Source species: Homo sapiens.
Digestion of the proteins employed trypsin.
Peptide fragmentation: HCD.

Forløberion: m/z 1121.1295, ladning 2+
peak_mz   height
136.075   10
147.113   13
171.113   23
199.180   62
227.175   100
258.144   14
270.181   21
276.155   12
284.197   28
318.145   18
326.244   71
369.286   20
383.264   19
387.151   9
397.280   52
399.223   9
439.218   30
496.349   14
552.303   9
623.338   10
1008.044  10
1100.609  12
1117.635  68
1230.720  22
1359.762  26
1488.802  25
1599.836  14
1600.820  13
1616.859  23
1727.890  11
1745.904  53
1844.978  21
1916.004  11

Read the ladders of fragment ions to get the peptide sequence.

The neutral mass of the precursor (m/z 1121.1295, 2+) is 2240.244 Da.

The y ladder begins at 19.018 (water plus a proton) and is read from the C-terminus:
y1 147.113: +128.095 = K
y2 276.155: +129.042 = E
y3 439.218: +163.063 = Y
y4 552.303: +113.085 = L/I
y5 623.338: +71.035 = A
y? 1117.635: +494.297 = residues not identified by this step
y? 1230.720: +113.085 = L/I
y? 1359.762: +129.042 = E
y? 1488.802: +129.040 = E
y? 1616.859: +128.057 = Q
y? 1745.904: +129.045 = E
y? 1844.978: +99.074 = V
y? 1916.004: +71.026 = A
Gap between the last y ion and the whole peptide (MH+): 325.25 = residues not identified by this step

We read the b series from the N-terminus, starting from a proton (1.007):
b2 227.175: +226.168 = a mass that would fit L/I + L/I
b3 326.244: +99.069 = V
b4 397.280: +71.036 = A
b5 496.349: +99.069 = V

Result: [226.168]VAVEQEEL[494.297]ALYEK, incomplete where a mass is shown. Any L could be I.

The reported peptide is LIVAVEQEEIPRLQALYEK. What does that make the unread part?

226.168 = LI (calculated 226.168)
494.297 = PRLQ (calculated 494.297)
Its calculated mass is 2240.242 Da, and the precursor gives 2240.244.

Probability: 99%
Identified fragments: imm. Y (136.08) | y1+ (147.11) | VA internal (171.11) | a2+ (199.18) | b2+ (227.18) | y2-H2O+ (258.14) | VAV internal (270.18) | y2+ (276.16) | IVA internal (284.20) | b3+ (326.24) | a4+ (369.29) | IVAV internal (383.26) | EQE internal (387.15) | b4+ (397.28) | VAVE internal (399.22) | y3+ (439.22) | b5+ (496.35) | y4+ (552.30) | y5+ (623.34) | y17++ (1008.04) | y9-NH3+ (1100.61) | y9+ (1117.64) | y10+ (1230.72) | y11+ (1359.76) | y12+ (1488.80) | y13-NH3+ (1599.84) | y13+ (1616.86) | y14-H2O+ (1727.89) | y14+ (1745.90) | y15+ (1844.98) | y16+ (1916.00)